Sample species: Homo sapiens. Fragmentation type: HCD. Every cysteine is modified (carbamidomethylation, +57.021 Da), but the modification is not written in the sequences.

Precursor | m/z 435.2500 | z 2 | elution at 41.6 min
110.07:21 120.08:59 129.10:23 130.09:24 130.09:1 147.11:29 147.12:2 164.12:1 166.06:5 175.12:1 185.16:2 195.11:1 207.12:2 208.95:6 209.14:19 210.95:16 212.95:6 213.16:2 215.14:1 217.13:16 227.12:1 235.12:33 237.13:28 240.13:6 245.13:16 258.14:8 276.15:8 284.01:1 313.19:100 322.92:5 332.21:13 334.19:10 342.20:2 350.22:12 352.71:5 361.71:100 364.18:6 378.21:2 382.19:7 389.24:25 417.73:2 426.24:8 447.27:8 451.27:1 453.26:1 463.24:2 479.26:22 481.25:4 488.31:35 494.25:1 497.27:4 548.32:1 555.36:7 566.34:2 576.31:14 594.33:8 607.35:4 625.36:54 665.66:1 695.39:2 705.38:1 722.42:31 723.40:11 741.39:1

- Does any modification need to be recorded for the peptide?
  No, there is none to report.

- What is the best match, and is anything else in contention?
  1) FPHVLEK: 0.90

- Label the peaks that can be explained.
  - 361.71: y6(2+)
- 313.19: y5(2+)
- 120.08: immonium F
- 625.36: y5
- 488.31: y4
- 235.12: PH internal
- 722.42: y6
- 147.11: y1
- 237.13: HV internal
- 389.24: y3
- 130.09: y1-NH3
- 129.10: y1-H2O
- 479.26: HVLE internal
- 110.07: immonium H
- 209.14: HV-CO internal
- 217.13: a2
- 245.13: b2
- 576.31: PHVLE internal
- 350.22: HVL internal
- 334.19: PHV internal
- 276.15: y2
- 258.14: y2-H2O
- 447.27: PHVL internal
- 426.24: p-H2O(2+)
- 594.33: b5
- 382.19: b3
- 364.18: b3-H2O
- 352.71: y6-H2O(2+)
- 481.25: b4
- 607.35: y5-H2O
- 207.12: PH-CO internal
- 185.16: VL-CO internal
- 566.34: a5
- 213.16: VL internal
- 463.24: b4-H2O
- 342.20: VLE internal
- 227.12: b2-H2O